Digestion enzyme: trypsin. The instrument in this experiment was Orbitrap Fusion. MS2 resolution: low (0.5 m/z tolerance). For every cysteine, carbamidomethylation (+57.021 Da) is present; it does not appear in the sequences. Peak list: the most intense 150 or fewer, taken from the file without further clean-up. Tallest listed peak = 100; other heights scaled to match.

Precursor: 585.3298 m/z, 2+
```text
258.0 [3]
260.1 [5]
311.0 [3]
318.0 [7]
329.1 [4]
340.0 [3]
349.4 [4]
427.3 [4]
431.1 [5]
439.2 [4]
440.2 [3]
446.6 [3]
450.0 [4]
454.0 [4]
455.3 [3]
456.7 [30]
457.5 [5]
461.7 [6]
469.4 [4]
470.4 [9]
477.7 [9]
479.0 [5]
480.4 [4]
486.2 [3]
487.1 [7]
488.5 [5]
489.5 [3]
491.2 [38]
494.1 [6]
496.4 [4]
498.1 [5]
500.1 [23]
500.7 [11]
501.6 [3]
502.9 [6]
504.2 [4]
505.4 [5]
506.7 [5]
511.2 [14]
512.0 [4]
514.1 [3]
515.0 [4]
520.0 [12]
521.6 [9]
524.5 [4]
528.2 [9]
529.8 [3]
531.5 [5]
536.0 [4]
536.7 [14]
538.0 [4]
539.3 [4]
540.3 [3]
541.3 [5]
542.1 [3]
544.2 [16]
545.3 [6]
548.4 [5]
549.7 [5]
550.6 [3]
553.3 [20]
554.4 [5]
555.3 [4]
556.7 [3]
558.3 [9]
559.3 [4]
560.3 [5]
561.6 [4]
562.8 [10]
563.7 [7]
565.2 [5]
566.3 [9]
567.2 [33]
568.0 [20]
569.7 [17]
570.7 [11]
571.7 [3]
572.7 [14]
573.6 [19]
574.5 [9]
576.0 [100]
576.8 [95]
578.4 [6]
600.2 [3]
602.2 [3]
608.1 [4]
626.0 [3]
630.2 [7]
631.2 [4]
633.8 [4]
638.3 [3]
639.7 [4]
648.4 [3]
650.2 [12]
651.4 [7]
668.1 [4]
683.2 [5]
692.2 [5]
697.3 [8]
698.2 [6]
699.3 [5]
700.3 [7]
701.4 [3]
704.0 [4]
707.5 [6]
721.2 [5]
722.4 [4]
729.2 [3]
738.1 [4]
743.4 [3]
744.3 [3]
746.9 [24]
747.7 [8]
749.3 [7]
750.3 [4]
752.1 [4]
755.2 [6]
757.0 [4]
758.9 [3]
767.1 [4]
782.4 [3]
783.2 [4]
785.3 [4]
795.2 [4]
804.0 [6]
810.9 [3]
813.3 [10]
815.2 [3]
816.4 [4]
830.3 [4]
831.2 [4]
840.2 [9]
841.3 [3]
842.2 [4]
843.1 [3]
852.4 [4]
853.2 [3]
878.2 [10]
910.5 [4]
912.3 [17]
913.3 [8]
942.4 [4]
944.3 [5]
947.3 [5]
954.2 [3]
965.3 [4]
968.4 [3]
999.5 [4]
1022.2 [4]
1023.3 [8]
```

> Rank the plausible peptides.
{"LGSPDGVLINGK": 0.98}

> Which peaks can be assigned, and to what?
544.2 is y5; 912.3 is y9; 456.7 is y9(2+); 470.4 is b5; 852.4 is b9; 491.2 is y10-H2O(2+); 576.0 is precursor-H2O(2+); 545.3 is y5 iso1; 913.3 is y9 iso1

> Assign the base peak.
What appears at m/z 576.0 is precursor-H2O(2+), namely the whole peptide after loss of water.

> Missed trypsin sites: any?
It has none.

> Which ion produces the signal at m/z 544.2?
Ion: y5. m/z: 544.2. Corresponds to the last 5 residues (LINGK), charge 1+.